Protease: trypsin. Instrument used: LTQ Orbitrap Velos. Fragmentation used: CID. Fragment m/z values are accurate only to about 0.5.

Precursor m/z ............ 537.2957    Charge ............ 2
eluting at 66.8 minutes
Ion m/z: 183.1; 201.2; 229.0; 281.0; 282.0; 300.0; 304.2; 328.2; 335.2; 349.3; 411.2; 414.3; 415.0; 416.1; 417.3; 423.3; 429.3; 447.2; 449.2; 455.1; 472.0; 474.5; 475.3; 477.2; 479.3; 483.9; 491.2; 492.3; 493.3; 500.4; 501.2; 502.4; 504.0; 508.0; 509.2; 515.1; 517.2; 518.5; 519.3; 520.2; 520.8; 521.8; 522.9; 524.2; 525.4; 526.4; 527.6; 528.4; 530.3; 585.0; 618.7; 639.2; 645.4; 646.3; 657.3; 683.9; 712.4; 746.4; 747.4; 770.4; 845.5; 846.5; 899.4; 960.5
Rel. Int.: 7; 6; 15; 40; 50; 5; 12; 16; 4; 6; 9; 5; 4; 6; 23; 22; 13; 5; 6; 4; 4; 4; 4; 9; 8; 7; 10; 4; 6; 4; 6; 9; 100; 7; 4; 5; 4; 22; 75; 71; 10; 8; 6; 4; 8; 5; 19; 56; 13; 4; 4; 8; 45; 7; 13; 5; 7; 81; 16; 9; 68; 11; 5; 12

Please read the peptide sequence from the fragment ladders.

The precursor sits at m/z 537.2957 with charge 2+, so the neutral mass is 1072.577 Da.

y ions in order from the C-terminus, measured from water plus a proton (19.018):
y2 304.2: +285.2 = a mass that would fit E + R, or V + W
y3 417.3: +113.1 = L/I
y4 530.3: +113.0 = L/I
y5 645.4: +115.1 = D
y6 746.4: +101.0 = T
y7 845.5: +99.1 = V
y8 960.5: +115.0 = D
The last y ion falls 113.1 short of MH+, which corresponds to L/I

b-ion series, N-terminus onward, starting at 1.007 (a proton):
b2 229.0: +228.0 = a mass that would fit D + L/I, or E + V, or M + P, or N + N
b3 328.2: +99.2 = V
b4 429.3: +101.1 = T
b6 657.3: +228.0 = a mass that would fit D + L/I, or E + V, or M + P, or N + N
b7 770.4: +113.1 = L/I
b8 899.4: +129.0 = E
What is left from the last b ion to MH+ less water: 156.2 = R

The matched peptide is LDVTDILER, calculated mass 1072.576 Da. Caveat: nothing in these steps tells L from I.

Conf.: high
Peaks accounted for:
mz,ion
746.4,y6
845.5,y7
528.4,prec-H2O^2
645.4,y5
417.3,y3
423.3,y7^2
328.2,b3
747.4,y6 13C
229.0,b2
657.3,b6
429.3,b4
530.3,y4
304.2,y2
960.5,y8
846.5,y7 13C
770.4,b7
411.2,b4-H2O
646.3,y5 13C
201.2,a2
899.4,b8